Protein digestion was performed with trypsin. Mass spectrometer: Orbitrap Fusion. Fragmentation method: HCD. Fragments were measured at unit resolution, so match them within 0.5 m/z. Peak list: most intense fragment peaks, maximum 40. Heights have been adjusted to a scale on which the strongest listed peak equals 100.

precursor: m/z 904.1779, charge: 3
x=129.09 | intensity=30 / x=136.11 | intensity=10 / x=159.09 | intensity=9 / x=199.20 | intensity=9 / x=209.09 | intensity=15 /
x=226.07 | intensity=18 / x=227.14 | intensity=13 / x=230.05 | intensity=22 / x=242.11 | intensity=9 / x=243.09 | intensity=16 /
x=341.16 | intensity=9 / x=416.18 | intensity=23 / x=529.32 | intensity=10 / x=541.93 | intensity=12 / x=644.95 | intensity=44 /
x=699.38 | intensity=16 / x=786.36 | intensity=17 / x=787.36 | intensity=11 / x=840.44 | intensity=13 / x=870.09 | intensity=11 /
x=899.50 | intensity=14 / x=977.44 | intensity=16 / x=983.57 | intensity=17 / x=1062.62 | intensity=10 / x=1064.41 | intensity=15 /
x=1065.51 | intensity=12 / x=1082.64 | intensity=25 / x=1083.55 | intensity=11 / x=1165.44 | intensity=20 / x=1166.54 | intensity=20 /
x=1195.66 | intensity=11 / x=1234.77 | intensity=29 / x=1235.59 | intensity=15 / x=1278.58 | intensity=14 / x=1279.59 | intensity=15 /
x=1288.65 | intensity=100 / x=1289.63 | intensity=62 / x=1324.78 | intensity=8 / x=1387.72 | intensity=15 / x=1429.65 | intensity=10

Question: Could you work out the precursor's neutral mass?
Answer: 2709.512 Da, found by subtracting 1.00728 from the m/z and multiplying the difference by 3.

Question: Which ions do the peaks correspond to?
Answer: 416.18 -> y3 +KIR | 699.38 -> y6 +PGE | 786.36 -> y7 +S | 899.50 -> y8 +L | 1062.62 -> y9 +Y | 1288.65 -> y11 +PE | 644.95 -> y11^2+ | 1387.72 -> y12 +V | 1234.77 -> y23^2+ | 243.09 -> b2 +NK | 983.57 -> b10 | 1082.64 -> b11 +V | 541.93 -> b11^2+ | 1195.66 -> b12 +I | 226.07 -> b2-NH3 | 136.11 -> imm(Y) | 787.36 -> y7 isotope | 1289.63 -> y11 isotope

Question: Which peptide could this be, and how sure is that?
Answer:
#1 NKPATLSTGLVIQVPEYLSPGEKIR (confidence 99%)

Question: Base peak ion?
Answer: For m/z 1288.65, the assignment is y11: the last 11 residues (PEYLSPGEKIR), charge 1+.

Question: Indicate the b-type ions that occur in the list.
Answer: b2, b10, b11 and b12.

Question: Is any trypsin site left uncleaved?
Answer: 1 missed: after K23.

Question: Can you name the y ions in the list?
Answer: y3, y6, y7, y8, y9, y11, y12 and y23.